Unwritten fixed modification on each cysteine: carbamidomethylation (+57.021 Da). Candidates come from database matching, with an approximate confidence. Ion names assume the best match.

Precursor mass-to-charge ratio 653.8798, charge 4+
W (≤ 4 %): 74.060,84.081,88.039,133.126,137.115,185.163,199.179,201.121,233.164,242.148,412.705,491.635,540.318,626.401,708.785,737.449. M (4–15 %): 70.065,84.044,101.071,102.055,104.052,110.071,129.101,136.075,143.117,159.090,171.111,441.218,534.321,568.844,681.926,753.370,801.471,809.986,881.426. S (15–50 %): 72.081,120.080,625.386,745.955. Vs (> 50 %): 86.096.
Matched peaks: 70.065 is immonium P | 72.081 is immonium V | 74.060 is y1++ | 84.044 is immonium E-H2O | 84.081 is immonium K-NH3 | 86.096 is immonium L/I | 88.039 is immonium D | 101.071 is immonium Q | 102.055 is immonium E | 129.101 is y1-H2O | 143.117 is internal LG-CO | 171.111 is internal LG | 242.148 is internal LQ | 540.318 is y14+++ | 568.844 is y10++ | 625.386 is y11++ | 681.926 is y12++ | 737.449 is y13-NH3++ | 745.955 is y13++ | 753.370 is b8 | 801.471 is y14-NH3++ | 809.986 is y14++ | 881.426 is b10
Best hit: VPADLGAEAGLQQLLGALRELPRPK (90%)
Mods: none
Molecular formula: C116H198N34O34
Theoretical neutral mass: 2611.4810 Da
Bonds covered: 8 of 24
Source protein: Sepiapterin reductase (SPR, P35270)

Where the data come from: The sample was prepared from Homo sapiens. Recorded for this sample: strain: U2OS; material: cells; method: SILAC labelling, Q Exactive. Digestion protease: trypsin. Ions fragmented via HCD.